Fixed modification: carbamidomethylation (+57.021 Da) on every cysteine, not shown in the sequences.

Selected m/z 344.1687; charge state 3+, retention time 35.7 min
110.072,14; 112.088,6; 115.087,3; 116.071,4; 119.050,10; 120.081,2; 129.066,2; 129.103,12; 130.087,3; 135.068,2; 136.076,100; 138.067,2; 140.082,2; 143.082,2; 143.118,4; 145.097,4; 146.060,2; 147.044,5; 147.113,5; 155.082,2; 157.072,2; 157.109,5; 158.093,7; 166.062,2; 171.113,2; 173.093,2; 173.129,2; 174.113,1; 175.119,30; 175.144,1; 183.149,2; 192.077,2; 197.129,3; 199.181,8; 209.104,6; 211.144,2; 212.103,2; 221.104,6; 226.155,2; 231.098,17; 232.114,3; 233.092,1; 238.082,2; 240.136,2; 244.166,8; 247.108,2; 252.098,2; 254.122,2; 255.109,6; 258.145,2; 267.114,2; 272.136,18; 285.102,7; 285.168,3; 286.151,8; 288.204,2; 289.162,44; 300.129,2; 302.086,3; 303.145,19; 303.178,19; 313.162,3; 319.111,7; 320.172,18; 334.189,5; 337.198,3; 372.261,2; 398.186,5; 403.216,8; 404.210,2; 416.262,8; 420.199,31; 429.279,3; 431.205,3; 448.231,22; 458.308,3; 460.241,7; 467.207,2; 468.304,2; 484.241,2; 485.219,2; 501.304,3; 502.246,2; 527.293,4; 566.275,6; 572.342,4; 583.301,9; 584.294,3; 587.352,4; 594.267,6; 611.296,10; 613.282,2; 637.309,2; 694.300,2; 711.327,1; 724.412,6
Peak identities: y1 +R at 175.119, y2 +N at 289.162, y3 +M at 420.199, y5 +QY at 711.327, b2 +YR at 320.172, b3 +Q at 448.231, b4 +Y at 611.296, y1-H2O at 157.109, y1-NH3 at 158.093, y2-NH3 at 272.136, y5-NH3 at 694.300, b2-NH3 at 303.145, b3-NH3 at 431.205, b4-NH3 at 594.267, a4 at 583.301, int(RQ) at 285.168, immonium R-NH3 at 112.088, immonium Y at 136.076
Putative peptide: YRQYMNR
Match probability: 98%
Matched intensity: 52% | Cleavages seen: 5 of 6 | Neutral mass: 1029.484 Da

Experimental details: Sample from Homo sapiens. Protease used: trypsin. Fragmentation by HCD.